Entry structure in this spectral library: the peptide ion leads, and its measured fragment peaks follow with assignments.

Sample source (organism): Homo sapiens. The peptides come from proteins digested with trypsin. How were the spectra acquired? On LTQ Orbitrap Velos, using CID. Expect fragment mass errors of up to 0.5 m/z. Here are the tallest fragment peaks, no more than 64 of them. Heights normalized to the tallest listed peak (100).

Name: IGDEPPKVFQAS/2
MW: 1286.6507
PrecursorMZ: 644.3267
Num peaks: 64
245.13 11
286.15 11 b3
302.10 5
323.33 7
352.17 5
369.32 5
387.29 9 a4
415.18 55 b4
416.22 13 b4 iso1
437.58 9 y8++
452.41 6
479.30 6
510.27 6
512.27 10 b5
534.13 6
535.57 8
536.48 8
541.60 6
542.94 10
548.40 10
555.20 6
556.48 33 b10++
559.49 6 y10++
569.69 10
577.71 5
578.74 11
582.91 11
583.75 13
585.88 7
592.16 100 b11++
600.50 7
601.29 6
606.51 6
609.37 11 b6
612.15 5
615.16 6
616.31 7
617.34 6
624.85 5
626.47 18
627.50 14
628.74 6
633.18 10
635.36 49 precursor-H2O++
636.11 54
671.61 10
672.68 5
697.59 7
723.84 6
768.49 38
769.50 20
776.44 12 y7
789.58 5
808.70 5
836.63 9
837.71 5
856.37 5
873.55 78 y8
874.52 42 y8 iso1
875.70 12
983.53 13 b9
984.62 9 b9 iso1
1111.65 19 b10
1112.61 11 b10 iso1
Chance of being right: 99%

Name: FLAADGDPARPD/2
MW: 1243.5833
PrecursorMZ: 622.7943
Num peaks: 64
231.22 35 y2
233.16 35 a2
261.07 32 b2
332.38 27 b3
375.45 9
387.33 7 y3
403.35 11 b4
411.40 8
430.31 9
448.24 10
460.49 7
466.55 6
473.39 8
492.68 21 y10++
493.29 10
507.83 17
508.54 7
518.28 51 b5
547.13 8
549.47 19 y11++
553.14 10
555.29 100 y5
556.34 25 y5 iso1
570.23 10
578.29 9
586.34 7
587.38 10
591.81 9
592.83 15
595.10 6
596.52 10
598.97 10
604.38 29
605.31 19
606.25 9
607.39 10
613.36 9
613.98 31 precursor-H2O++
616.28 8
670.43 17 y6
690.36 51 b7
691.53 17 b7 iso1
697.17 10
712.24 8
723.23 12
723.90 23
727.38 60 y7
728.44 13 y7 iso1
733.55 7
734.59 8
737.57 7
745.32 9
752.36 6
808.49 6
818.08 7
842.50 44 y8
843.74 17
858.48 13 b9
906.09 8
913.42 46 y9
984.49 67 y10
985.63 27 y10 iso1
1014.68 69 b10
1015.83 32 b10 iso1
Chance of being right: 99%